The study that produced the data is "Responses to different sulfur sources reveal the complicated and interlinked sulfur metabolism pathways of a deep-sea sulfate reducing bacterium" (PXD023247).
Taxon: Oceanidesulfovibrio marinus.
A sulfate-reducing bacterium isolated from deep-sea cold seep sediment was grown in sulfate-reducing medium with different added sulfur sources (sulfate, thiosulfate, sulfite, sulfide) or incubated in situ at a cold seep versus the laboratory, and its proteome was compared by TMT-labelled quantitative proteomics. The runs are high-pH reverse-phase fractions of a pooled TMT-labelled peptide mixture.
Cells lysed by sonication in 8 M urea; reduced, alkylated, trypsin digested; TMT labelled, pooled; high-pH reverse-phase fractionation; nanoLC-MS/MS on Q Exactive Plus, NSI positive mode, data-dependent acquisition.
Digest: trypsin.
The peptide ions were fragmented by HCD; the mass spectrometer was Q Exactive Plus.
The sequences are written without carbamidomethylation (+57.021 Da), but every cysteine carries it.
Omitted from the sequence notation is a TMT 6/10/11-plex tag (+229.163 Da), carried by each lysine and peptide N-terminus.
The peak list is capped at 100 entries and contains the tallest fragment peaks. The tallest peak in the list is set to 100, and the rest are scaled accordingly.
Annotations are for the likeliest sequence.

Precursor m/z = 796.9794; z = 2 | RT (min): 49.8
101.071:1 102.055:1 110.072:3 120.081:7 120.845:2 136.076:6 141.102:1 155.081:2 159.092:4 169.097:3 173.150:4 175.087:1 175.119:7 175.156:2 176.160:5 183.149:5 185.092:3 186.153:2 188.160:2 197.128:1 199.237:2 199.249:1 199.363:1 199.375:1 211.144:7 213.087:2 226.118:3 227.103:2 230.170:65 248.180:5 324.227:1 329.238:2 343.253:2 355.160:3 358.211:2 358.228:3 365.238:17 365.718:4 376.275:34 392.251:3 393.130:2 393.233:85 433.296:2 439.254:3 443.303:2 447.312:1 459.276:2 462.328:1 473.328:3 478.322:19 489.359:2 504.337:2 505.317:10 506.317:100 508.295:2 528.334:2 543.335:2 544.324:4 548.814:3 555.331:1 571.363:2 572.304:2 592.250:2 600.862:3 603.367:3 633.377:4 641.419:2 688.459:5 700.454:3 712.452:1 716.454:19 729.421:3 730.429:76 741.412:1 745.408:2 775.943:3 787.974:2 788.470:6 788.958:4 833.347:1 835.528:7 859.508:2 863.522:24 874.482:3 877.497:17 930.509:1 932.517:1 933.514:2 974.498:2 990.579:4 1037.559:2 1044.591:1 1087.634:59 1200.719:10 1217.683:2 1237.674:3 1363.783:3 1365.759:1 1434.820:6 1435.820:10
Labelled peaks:
immonium Q 101.07
immonium E 102.06
immonium F 120.08
immonium Y 136.08
internal LP-28 183.15
internal LP 211.14
internal PQ 226.12
intact tag 230.17
internal LPL 324.23
internal PQE 355.16
internal PLF 358.21
a1 365.24
y4^2 365.72
y1 376.28
b1 393.23
y5^2 439.25
a2 478.32
y2 505.32
b2 506.32
y7^2 544.32
y8^2 600.86
b3 603.37
y3 633.38
a4 688.46
b4 716.45
y4 730.43
precursor-18^2 787.97
a5 835.53
b5 863.52
y5 877.50
y6 990.58
y7 1087.63
y8 1200.72
b8 1217.68
Assignment: YLPLFPQEK
Conf.: 99%
Alternative assignments: n/a
Modified residues: only the fixed ones
Error: +3.9 ppm
Protein: Molybdopterin oxidoreductase (DQK91_01700, A0A6P1ZL42)
Location: 402-410